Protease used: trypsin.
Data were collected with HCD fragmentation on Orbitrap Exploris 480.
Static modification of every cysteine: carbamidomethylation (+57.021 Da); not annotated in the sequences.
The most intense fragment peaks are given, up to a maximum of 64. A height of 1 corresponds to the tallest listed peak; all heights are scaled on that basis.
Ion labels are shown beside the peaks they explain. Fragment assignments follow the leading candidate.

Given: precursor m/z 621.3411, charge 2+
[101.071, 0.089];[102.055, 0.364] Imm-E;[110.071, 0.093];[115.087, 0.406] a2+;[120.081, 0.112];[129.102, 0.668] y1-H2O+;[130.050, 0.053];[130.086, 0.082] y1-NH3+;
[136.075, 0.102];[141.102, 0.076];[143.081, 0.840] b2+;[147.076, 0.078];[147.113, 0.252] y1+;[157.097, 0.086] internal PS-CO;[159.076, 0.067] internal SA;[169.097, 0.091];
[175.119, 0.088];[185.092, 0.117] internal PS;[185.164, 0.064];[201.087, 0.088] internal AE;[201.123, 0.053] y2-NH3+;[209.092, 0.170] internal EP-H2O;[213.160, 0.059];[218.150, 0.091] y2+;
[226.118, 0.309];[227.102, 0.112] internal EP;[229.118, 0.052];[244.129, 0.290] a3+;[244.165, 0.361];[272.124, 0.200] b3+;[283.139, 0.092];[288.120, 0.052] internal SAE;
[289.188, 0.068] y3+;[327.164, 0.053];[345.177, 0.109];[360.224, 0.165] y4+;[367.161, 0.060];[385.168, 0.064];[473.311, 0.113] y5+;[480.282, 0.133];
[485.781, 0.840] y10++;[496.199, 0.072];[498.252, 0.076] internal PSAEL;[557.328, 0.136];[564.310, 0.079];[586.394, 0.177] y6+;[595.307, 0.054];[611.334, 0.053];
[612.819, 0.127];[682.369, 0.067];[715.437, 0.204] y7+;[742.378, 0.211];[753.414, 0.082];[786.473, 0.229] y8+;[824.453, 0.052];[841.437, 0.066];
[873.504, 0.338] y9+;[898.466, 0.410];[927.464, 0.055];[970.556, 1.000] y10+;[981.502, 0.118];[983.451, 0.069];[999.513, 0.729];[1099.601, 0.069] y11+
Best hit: AAEPSAELIAAAK (near certain)
Modified residues: none | Calculated mass: 1240.6663 Da | Precursor mass error: +1.1 ppm | Share of listed intensity explained: 62% | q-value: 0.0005 | Observed mass: 1240.668 Da